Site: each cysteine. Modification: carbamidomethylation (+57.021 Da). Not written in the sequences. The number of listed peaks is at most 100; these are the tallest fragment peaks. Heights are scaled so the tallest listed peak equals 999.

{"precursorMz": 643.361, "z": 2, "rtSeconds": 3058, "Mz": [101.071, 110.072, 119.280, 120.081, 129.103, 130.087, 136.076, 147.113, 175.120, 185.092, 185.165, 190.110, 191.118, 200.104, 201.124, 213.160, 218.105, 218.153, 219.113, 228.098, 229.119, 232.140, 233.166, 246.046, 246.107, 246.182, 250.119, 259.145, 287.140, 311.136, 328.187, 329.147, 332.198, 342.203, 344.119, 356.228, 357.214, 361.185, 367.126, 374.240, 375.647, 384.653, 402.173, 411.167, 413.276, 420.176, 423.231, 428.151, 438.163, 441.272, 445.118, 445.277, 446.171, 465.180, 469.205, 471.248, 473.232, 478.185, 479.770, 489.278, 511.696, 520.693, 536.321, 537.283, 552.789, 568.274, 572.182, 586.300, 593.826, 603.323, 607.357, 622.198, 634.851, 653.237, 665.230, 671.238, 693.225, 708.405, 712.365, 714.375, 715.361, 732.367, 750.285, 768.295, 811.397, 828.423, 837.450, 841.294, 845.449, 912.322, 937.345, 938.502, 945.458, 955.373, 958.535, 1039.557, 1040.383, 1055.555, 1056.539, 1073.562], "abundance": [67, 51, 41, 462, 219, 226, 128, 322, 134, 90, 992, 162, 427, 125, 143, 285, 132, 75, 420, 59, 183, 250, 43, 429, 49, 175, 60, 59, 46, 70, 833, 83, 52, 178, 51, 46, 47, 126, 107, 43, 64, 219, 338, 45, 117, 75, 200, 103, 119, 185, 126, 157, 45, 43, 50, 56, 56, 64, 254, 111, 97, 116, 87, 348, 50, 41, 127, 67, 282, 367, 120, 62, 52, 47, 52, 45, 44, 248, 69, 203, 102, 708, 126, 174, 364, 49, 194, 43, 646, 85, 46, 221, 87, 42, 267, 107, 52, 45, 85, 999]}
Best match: VIDLLENKEGR
Certainty: 0.99
Other possibilities: nothing close
Monoisotopic mass: 1284.7038 Da
Backbone bonds with an ion: 10 of 10
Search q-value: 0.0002
Protein match: TPR domain protein (PBR_1107, D8E017)
Location: 398-408
Species: Segatella baroniae
Annotation:
mz,ion
175.120,y1
185.165,a2
201.124,internal-ID-CO
213.160,b2
229.119,internal-ID
232.140,y2
328.187,b3
342.203,internal-IDL
361.185,y3
413.276,a4
423.231,y7++
441.272,b4
471.248,internal-DLLE
479.770,y8++
489.278,y4
537.283,y9++
586.300,y5-NH3
593.826,y10++
603.323,y5
634.851,precursor-NH3++
732.367,y6
828.423,y7-NH3
845.449,y7
958.535,y8
1055.555,y9-H2O
1056.539,y9-NH3
1073.562,y9

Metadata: The sample was sourced from Segatella baroniae B14. Peptides were generated by digestion with trypsin. Mass spectrometer Q Exactive HF, fragmentation HCD.